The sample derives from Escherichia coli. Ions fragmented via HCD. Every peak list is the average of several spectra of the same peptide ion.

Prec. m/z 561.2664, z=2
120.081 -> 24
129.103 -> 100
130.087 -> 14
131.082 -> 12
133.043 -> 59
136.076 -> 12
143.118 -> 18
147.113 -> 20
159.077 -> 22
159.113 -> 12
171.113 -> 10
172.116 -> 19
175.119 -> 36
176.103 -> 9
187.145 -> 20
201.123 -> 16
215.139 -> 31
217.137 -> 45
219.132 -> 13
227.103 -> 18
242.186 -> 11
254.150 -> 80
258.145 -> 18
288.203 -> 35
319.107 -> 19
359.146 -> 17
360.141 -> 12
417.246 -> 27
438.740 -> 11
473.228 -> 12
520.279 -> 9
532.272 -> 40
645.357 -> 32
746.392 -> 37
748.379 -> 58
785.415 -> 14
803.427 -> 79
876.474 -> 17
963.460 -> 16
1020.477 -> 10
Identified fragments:
| m/z | ion |
|---|---|
| 175.12 | y1 |
| 288.20 | y2 |
| 417.25 | y3 |
| 532.27 | y4 |
| 645.36 | y5 |
| 803.43 | y7 |
| 963.46 | y8 |
| 1020.48 | y9 |
| 159.08 | b2 |
| 319.11 | b3 |
| 785.42 | y7-18 |
| 473.23 | y8-18^2+ |
| 131.08 | a2 |
| 133.04 | Imm-C(cam) |
Best match: TGC[Carbamidomethyl]GTIDELR
How sure: almost certain
Modifications: carbamidomethylation on C3 | Elemental formula: C44H76N14O18S | Calculated monoisotopic mass: 1120.5183 Da | Intensity explained: 39% | From protein: Inosine-5'-monophosphate dehydrogenase (guaB, P0ADG7) | Residues: 445-454 | Species: Escherichia coli | Order not shown by the fragments: G4-T5